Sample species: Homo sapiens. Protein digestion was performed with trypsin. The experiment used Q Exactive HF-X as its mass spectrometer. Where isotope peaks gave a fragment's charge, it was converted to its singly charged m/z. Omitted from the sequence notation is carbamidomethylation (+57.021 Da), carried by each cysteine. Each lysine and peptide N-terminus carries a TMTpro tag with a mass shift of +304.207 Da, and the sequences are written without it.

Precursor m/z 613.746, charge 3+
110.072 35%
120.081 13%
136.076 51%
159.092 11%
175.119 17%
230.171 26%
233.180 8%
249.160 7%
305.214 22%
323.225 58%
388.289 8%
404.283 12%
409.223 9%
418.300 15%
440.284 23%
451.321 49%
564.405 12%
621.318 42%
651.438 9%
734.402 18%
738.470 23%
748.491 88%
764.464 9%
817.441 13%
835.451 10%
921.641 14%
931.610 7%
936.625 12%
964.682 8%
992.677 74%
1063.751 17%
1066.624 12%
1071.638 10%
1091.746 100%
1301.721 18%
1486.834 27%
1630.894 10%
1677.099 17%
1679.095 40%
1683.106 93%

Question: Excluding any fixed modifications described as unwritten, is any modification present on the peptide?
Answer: No, none to report.

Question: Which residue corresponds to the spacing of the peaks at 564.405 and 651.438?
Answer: The two peaks differ by 87.033; this matches serine (S), residue mass 87.032.

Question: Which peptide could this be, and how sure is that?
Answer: {"IKAAVPSIK": 0.99}

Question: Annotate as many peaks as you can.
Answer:
  305.214 tag ion
  418.300 b1
  451.321 y1
  564.405 y2
  651.438 y3
  748.491 y4
  921.641 b3
  964.682 a4
  992.677 b4
  1063.751 a5
  1091.746 b5

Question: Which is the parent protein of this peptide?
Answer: Phosphoglycerate kinase 1 (PGK1, P00558), residues 40 to 48.

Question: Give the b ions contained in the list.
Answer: b1, b3, b4 and b5.

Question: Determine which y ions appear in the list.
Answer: y1, y2, y3 and y4.